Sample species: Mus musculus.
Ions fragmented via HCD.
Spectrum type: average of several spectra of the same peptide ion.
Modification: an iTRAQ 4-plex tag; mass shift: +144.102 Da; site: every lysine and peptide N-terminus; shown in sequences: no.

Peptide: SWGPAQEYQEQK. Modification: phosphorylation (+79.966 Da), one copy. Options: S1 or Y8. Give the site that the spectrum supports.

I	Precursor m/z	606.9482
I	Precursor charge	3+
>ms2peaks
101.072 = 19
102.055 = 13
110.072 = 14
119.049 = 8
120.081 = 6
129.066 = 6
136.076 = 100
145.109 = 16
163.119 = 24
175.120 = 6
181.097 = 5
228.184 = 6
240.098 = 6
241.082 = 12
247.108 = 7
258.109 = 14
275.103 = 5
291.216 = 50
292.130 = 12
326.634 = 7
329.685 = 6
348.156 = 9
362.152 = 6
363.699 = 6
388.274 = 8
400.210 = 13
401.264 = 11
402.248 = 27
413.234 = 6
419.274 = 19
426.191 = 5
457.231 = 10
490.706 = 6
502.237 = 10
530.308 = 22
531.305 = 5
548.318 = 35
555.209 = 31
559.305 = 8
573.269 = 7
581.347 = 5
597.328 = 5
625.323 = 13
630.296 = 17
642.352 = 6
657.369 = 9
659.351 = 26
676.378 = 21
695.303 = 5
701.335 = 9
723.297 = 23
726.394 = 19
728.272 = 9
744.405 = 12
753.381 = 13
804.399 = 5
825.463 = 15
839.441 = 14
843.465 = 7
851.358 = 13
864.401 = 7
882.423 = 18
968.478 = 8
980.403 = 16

The peptide is S(+79.97)WGPAQEYQEQK, with the modification on S1. Checked against b(3) at 555.209, b(5) at 723.297 and b(7) at 980.403: S1 fits, no fit for Y8.

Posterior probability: 99%
Marked peaks:
mz,ion
101.07,immonium Q
102.06,immonium E
136.08,immonium Y
145.11,whole tag
240.10,int QE-H2O
258.11,int QE
291.22,y(1)
292.13,int YQ
329.69,y(4)-H2O^2
400.21,b(2)-H3PO4
401.26,y(2)-H2O
402.25,y(2)-NH3
419.27,y(2)
457.23,b(3)-H3PO4
530.31,y(3)-H2O
531.31,y(3)-H2O iso1
548.32,y(3)
555.21,b(3)
625.32,b(5)-H3PO4
659.35,y(4)-NH3
676.38,y(4)
695.30,a(5)
723.30,b(5)
753.38,b(6)-H3PO4
839.44,y(5)
851.36,b(6)
882.42,b(7)-H3PO4
968.48,y(6)
980.40,b(7)